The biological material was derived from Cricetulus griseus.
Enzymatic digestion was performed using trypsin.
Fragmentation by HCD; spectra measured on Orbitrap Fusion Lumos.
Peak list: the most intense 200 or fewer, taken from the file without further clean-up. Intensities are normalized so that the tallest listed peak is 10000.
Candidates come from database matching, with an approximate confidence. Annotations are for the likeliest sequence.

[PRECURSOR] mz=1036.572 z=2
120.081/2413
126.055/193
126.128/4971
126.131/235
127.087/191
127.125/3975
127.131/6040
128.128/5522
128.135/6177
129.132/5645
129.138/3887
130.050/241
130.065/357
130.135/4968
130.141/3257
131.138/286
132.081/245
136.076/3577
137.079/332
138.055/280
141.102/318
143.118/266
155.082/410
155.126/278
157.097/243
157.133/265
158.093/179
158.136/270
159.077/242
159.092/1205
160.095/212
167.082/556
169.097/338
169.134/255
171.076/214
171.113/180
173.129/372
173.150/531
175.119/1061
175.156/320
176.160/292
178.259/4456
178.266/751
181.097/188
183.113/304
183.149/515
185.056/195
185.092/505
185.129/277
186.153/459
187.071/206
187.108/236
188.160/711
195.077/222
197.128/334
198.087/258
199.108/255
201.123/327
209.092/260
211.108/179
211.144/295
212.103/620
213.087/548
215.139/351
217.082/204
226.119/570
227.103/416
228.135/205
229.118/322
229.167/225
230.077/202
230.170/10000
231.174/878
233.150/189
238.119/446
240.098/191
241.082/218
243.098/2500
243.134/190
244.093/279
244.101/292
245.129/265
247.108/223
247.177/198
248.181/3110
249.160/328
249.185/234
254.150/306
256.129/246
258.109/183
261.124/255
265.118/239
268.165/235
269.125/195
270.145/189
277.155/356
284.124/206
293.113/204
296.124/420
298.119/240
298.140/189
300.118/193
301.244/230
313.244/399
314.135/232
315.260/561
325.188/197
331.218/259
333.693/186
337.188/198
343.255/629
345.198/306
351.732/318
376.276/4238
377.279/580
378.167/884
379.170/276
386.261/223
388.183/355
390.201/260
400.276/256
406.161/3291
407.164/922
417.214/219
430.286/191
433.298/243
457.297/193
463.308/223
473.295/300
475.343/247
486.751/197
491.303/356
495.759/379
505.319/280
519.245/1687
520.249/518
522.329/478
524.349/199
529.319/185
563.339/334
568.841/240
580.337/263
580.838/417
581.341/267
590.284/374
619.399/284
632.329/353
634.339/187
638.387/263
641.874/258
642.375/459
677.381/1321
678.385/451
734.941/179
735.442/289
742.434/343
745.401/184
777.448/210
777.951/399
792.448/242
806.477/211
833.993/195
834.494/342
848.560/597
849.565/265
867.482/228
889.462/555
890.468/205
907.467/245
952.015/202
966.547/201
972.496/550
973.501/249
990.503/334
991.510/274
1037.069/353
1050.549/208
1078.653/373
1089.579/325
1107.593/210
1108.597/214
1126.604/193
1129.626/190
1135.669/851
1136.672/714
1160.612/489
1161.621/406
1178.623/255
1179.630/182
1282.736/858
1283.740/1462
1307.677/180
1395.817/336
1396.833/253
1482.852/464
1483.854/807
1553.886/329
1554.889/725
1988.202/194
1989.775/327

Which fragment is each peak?
230.170 (tag ion); 128.135 (reporter ion); 127.131 (reporter ion); 129.132 (reporter ion); 128.128 (reporter ion); 126.128 (reporter ion); 130.135 (reporter ion); 376.276 (y1); 127.125 (reporter ion); 129.138 (reporter ion); 136.076 (immonium Y); 406.161 (b3); 130.141 (reporter ion); 243.098 (b2); 120.081 (immonium F); 519.245 (b4); 407.164 (b3 isotope); 378.167 (a3); 231.174 (tag ion isotope); 1282.736 (y7); 1135.669 (y6); 1483.854 (y9 isotope); 1136.672 (y6 isotope); 848.560 (y3); 377.279 (y1 isotope); 520.249 (b4 isotope); 1482.852 (y9); 590.284 (b5); 1078.653 (y5); 491.303 (y2); 834.494 (y11(2+) isotope); 1395.817 (y8); 137.079 (immonium Y isotope); 1553.886 (y10); 473.295 (y2-H2O); 244.101 (b2 isotope); 131.138 (reporter ion); 379.170 (a3 isotope); 849.565 (y3 isotope); 641.874 (y7(2+)); 126.131 (reporter ion); 777.448 (y10(2+)); 833.993 (y11(2+))

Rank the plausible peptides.
[+42.0106]-AEYLASIFGTEK[+229.1629]DK[+229.1629] - 99%

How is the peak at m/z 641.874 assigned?
The ion y7(2+) accounts for m/z 641.874: the last 7 residues (FGTEKDK), charge 2+.